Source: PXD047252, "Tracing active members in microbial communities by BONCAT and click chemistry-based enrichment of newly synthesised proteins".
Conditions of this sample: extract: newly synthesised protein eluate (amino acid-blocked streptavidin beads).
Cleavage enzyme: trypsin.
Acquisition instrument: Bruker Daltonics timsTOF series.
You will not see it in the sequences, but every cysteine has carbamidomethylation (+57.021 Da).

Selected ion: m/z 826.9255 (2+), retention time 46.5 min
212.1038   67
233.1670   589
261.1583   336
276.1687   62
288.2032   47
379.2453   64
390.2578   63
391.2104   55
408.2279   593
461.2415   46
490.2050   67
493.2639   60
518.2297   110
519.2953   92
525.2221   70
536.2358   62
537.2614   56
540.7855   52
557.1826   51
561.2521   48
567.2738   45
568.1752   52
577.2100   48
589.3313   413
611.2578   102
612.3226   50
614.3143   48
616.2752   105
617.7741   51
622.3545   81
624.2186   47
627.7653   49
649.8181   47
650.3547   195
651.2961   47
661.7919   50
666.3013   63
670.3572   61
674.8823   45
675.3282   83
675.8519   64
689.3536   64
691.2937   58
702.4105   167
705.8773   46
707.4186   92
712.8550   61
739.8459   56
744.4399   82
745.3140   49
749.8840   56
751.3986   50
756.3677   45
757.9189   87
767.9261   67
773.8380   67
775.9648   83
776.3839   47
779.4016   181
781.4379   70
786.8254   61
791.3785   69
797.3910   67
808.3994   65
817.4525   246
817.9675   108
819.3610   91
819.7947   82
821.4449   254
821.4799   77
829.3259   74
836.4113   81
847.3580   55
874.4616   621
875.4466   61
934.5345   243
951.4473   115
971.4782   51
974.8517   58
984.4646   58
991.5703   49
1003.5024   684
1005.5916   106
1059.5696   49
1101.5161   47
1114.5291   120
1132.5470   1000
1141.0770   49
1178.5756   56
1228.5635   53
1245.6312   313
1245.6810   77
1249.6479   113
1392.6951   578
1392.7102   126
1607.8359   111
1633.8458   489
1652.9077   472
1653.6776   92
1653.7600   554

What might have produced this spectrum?
FIFLEEGDIAEITR 99%

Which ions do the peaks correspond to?
y10 1132.5470
y9 1003.5024
y8 874.4616
b3 408.2279
a2 233.1670
y12 1392.6951
y5 589.3313
b2 261.1583
y11 1245.6312
y7 817.4525
b5 650.3547
b6 779.4016
y6 702.4105
y10-H2O 1114.5291
b8 951.4473
b7 836.4113
y2 276.1687
a6 751.3986
y11-H2O++ 614.3143